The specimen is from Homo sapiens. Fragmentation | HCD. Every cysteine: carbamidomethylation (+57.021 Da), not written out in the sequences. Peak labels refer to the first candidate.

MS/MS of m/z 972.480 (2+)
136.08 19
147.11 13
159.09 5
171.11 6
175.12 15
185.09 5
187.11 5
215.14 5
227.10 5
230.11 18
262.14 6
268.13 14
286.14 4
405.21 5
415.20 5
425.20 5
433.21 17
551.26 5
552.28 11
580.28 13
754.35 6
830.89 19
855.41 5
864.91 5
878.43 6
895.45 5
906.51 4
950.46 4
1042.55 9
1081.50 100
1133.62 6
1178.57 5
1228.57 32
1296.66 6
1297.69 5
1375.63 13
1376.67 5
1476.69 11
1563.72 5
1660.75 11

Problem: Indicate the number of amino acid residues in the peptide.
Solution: Residue count: 17.

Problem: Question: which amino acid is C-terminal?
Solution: Lysine, i.e. K.

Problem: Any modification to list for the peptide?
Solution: No modifications to list.

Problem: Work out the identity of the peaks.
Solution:
| m/z | ion |
|---|---|
| 136.08 | immonium Y |
| 147.11 | y(1) |
| 171.11 | b(2) |
| 185.09 | internal PS |
| 227.10 | internal PE |
| 262.14 | y(2) |
| 268.13 | internal PST-H2O |
| 286.14 | internal PST |
| 425.20 | y(3) |
| 433.21 | internal PSTF |
| 580.28 | internal PSTFF |
| 754.35 | y(6) |
| 830.89 | y(14)++ |
| 855.41 | y(7) |
| 878.43 | y(15)-H2O++ |
| 1081.50 | y(9) |
| 1228.57 | y(10) |
| 1375.63 | y(11) |
| 1476.69 | y(12) |
| 1563.72 | y(13) |
| 1660.75 | y(14) |

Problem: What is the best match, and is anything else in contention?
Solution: IGLPSTFFPETTDIYDK
Estimated probability: 0.99